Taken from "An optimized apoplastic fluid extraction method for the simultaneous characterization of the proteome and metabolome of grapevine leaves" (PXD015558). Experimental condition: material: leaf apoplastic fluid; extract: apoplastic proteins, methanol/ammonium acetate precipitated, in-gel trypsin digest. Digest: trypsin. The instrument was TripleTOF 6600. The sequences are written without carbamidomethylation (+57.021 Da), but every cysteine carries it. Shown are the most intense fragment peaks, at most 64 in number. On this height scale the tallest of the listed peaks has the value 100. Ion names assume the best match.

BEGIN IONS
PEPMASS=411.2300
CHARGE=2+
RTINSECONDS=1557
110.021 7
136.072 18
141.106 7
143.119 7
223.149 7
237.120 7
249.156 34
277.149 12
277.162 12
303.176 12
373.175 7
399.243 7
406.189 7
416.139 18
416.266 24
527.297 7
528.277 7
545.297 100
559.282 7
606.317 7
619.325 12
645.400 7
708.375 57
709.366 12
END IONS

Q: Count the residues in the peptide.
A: Its length is 7 residues.

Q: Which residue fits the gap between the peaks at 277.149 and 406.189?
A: The difference is 129.040, which corresponds to glutamate (E), residue mass 129.043.

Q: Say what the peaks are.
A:
y5	545.297
y6	708.375
a2	249.156
y4	416.266
imm(Y)	136.072
b2	277.149
y3	303.176
y4-NH3	399.243
b3	406.189
y5-H2O	527.297
y5-NH3	528.277

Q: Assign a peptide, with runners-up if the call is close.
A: LYELGAR
Confidence: 0.98
Other possibilities: n/a

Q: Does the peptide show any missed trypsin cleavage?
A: No site was missed.